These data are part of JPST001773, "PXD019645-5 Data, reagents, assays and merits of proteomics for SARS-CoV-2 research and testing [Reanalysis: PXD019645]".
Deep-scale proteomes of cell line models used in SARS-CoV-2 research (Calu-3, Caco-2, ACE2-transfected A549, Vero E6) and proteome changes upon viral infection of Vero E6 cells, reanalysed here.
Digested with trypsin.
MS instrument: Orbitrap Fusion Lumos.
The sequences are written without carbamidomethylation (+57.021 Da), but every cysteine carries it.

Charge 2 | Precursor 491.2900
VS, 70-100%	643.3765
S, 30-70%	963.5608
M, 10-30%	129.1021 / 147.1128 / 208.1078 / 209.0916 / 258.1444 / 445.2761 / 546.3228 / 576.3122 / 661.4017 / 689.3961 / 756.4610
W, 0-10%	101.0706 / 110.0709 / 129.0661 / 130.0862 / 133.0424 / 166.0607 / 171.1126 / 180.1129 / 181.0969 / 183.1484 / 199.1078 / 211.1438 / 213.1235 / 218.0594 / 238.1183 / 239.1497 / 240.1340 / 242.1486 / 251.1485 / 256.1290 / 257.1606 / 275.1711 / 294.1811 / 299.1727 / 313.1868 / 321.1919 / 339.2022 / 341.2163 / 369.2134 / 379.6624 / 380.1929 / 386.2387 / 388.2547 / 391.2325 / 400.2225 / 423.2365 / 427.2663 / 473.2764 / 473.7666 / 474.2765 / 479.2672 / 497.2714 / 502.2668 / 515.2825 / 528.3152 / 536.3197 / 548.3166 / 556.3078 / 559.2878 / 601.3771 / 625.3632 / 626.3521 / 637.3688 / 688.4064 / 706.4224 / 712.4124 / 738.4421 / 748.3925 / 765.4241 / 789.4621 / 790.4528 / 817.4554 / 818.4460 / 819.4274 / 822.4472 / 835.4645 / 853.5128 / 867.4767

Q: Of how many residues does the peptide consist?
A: Residue count: 9.

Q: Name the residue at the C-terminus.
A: Lysine, i.e. K.

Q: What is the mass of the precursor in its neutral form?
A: Result 980.565 Da; calc: (m/z − 1.00728) × 2.

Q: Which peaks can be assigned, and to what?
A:
- 147.1128: y1 +K
- 275.1711: y2 +Q
- 388.2547: y3 +L
- 445.2761: y4 +G
- 546.3228: y5 +T
- 643.3765: y6 +P
- 756.4610: y7 +L
- 853.5128: y8 +P
- 339.2022: b3 +QPL
- 835.4645: b8
- 129.1021: y1-H2O
- 130.0862: y1-NH3
- 257.1606: y2-H2O
- 258.1444: y2-NH3
- 427.2663: y4-H2O
- 528.3152: y5-H2O
- 625.3632: y6-H2O
- 626.3521: y6-NH3
- 313.1868: y6-H2O++
- 208.1078: b2-H2O
- 209.0916: b2-NH3
- 321.1919: b3-H2O
- 576.3122: b6-H2O
- 689.3961: b7-H2O
- 817.4554: b8-H2O
- 818.4460: b8-NH3
- 101.0706: a1
- 171.1126: int GL
- 181.0969: int PT-H2O
- 183.1484: int PL-CO
- 199.1078: int PT
- 211.1438: int PL
- 238.1183: int PTG-H2O
- 242.1486: int LQ
- 256.1290: int PTG
- 299.1727: int GLQ
- 369.2134: int LPTG
- 497.2714: int PTGLQ

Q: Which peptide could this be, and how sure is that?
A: QPLPTGLQK (confidence 0.99)

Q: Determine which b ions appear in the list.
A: b3 and b8.